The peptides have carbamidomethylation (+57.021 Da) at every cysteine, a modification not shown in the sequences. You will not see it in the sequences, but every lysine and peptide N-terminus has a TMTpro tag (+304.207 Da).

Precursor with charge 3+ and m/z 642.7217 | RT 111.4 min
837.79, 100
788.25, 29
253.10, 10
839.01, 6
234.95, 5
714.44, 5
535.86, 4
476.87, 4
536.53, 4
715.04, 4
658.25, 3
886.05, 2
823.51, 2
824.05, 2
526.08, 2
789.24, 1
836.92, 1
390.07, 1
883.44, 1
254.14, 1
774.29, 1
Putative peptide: SVFKPFIFVPH
Match confidence: 0.99
Modified residues: only the fixed ones | Monoisotopic mass: 1925.1424 Da | Share of listed intensity explained: 81% | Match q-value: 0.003 | Protein's organism: Mus musculus | Precursor neutral mass: 1925.143 Da | Peptide ends: one end was not made by the enzyme | Residues whose order the peaks leave open: S1-K4, P5-F6
Explained peaks: y2 (253.10), b4^2 (535.86), b6^2 (658.25), b7^2 (714.44), b8^2 (788.25), b9^2 (837.79), b10^2 (886.05)

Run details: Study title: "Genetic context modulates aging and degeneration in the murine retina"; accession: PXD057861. This one is from Mus musculus. Recorded for this sample: material: retina; mixed conditions: nine mouse strains at 4, 12 and 18 months, both sexes, plus pooled carrier channel. Peptides were generated by digestion with trypsin. Acquisition details: instrument Orbitrap Eclipse, fragmentation CID. Fragment m/z values are accurate only to about 0.5.